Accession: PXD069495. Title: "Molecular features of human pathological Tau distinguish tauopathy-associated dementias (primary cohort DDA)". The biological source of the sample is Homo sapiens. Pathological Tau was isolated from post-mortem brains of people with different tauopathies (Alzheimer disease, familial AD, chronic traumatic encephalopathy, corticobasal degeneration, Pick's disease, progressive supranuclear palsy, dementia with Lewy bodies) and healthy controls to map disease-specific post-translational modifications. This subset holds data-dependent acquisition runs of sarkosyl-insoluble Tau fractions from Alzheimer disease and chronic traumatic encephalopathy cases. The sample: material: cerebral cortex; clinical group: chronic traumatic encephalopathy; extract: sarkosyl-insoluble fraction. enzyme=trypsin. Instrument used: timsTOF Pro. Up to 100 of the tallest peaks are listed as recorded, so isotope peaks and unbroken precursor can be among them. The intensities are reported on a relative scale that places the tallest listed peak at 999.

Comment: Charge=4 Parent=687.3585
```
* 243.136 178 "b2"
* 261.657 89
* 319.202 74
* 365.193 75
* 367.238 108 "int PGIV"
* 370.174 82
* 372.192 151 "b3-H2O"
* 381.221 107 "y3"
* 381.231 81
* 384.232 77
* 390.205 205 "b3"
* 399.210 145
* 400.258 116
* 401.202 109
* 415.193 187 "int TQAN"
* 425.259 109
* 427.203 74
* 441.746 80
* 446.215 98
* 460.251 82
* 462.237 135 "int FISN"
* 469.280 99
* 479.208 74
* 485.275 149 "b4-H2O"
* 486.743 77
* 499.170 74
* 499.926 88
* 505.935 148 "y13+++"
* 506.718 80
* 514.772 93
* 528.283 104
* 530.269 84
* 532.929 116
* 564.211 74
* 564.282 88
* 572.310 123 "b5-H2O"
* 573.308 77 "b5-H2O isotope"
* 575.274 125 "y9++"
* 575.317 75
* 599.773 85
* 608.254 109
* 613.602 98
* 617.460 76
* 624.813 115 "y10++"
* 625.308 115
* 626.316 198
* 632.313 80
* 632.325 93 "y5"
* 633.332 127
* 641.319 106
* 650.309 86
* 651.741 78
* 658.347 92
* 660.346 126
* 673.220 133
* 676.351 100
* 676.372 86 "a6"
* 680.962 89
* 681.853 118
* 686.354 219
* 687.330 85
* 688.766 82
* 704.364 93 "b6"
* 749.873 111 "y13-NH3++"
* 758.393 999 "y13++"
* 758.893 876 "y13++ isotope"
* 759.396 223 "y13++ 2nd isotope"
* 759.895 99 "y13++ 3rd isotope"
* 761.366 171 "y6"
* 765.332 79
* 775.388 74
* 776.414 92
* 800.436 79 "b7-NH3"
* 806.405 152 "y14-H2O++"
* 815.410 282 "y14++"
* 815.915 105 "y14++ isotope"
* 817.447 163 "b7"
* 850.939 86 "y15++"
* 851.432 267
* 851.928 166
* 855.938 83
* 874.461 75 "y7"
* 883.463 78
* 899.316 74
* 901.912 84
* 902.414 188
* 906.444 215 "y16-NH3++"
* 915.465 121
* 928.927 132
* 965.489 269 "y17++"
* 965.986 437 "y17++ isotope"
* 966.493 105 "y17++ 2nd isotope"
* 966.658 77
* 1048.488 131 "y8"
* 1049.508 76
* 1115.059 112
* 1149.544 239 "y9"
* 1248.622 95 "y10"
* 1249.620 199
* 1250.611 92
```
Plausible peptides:
1) EIFISNITQANPGIVTC[Propionamide]LENHPHK | firm, 99%
Modifications: propionamide on C17 | Intensity explained: 51% | Bond coverage: 14 of 23 | Measured neutral mass: 2745.405 Da